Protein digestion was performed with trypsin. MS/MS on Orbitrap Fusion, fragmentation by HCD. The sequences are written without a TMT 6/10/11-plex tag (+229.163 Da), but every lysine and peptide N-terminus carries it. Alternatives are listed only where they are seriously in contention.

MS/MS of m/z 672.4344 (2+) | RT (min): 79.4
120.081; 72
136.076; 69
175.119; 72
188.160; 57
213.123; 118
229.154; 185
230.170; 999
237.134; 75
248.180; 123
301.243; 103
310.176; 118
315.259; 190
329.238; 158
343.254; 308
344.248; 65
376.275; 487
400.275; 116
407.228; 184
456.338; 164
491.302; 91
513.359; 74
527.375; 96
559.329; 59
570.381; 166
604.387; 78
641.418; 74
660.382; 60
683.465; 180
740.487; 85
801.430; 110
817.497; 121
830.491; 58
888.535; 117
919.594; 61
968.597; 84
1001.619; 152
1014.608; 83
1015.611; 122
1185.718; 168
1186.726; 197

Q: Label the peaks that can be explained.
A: whole tag = 230.170; a1 = 315.259; b1 = 343.254; y1 = 376.275; b2 = 456.338; y2 = 491.302; b3 = 527.375; y3 = 604.387; b5 = 641.418; b6 = 740.487; y6 = 817.497; y7 = 888.535; b8 = 968.597; y8 = 1001.619

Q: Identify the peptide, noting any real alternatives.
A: ILAGGVIDK
Match confidence: secure, 99%